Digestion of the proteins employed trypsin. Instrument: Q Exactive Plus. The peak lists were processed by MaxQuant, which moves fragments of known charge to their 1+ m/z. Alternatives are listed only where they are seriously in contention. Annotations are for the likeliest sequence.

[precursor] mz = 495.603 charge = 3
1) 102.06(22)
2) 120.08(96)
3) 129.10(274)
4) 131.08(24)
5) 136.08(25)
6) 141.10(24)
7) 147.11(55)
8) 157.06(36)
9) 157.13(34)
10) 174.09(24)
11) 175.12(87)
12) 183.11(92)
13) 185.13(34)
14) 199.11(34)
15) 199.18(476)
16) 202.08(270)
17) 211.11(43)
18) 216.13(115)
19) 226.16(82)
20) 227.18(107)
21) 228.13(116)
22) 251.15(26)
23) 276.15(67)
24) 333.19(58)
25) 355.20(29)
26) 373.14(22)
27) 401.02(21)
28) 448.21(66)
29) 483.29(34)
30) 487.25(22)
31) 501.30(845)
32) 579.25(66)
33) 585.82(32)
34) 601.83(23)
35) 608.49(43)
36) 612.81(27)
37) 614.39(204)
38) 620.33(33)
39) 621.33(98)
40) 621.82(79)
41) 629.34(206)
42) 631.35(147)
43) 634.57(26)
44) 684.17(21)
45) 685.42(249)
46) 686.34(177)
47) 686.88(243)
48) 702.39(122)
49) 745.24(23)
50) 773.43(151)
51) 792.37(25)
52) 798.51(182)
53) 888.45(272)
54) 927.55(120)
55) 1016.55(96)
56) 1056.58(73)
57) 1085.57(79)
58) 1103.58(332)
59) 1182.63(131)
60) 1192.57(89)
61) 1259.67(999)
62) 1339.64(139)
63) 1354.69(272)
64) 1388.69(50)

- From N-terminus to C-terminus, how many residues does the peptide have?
  13 residues in total.

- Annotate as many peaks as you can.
  102.06  imm E
129.10  y1-H2O
147.11  y1
211.11  b2-NH3
228.13  b2
251.15  y4++
276.15  y2
355.20  internal PKE
373.14  internal NEE
483.29  y4-H2O
501.30  y4
585.82  y10++
614.39  y5
620.33  y11-H2O++
629.34  y11++
685.42  y6
798.51  y7
927.55  y8
1354.69  y12-NH3

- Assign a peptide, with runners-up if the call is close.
  INSNEELALPKEK - near certain

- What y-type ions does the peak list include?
  y1, y2, y4, y5, y6, y7, y8, y10 and y11.